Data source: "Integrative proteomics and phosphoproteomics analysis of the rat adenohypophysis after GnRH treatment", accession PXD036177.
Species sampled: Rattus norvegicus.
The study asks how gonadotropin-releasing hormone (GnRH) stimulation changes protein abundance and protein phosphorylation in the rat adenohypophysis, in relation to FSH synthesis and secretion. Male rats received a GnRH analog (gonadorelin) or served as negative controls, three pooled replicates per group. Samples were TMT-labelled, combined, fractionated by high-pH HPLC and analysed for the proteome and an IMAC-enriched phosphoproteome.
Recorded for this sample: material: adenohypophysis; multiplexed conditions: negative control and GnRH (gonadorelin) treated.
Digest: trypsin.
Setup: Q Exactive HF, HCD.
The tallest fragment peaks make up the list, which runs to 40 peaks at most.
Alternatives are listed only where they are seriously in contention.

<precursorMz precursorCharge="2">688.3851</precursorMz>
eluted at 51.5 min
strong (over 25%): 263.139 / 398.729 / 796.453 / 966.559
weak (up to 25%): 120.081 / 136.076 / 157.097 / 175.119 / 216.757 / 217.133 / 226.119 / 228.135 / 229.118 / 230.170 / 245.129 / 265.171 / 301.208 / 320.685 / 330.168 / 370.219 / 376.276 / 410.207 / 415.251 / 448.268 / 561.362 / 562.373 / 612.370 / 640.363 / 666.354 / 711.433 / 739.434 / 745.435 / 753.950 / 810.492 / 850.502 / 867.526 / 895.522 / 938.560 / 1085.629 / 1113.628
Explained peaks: 263.139 y2; 410.207 y3; 301.208 b1; 415.251 b2; 640.363 b4; 739.434 b5; 796.453 b6; 895.522 b7; 966.559 b8; 1113.628 b9; 245.129 y2-H2O; 612.370 a4; 711.433 a5; 867.526 a7; 938.560 a8; 1085.629 a9; 157.097 internal VG; 226.119 internal PQ; 228.135 internal QV; 120.081 Imm-F; 230.170 cleaved tag
Candidate: [TMT6plex]-ANPQVGVAFPF (confidence 0.99)
Modified residues: a TMT 6/10/11-plex tag on the N-terminus
Molecular formula: C63[13C]4H99N14[15N]O16
Theoretical neutral mass: 1374.7499 Da
Backbone bonds with an ion: 8 of 10
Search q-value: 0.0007
Protein's organism: Rattus norvegicus
Observed mass: 1374.756 Da
Residues whose order the peaks leave open: P3-Q4, P10-F11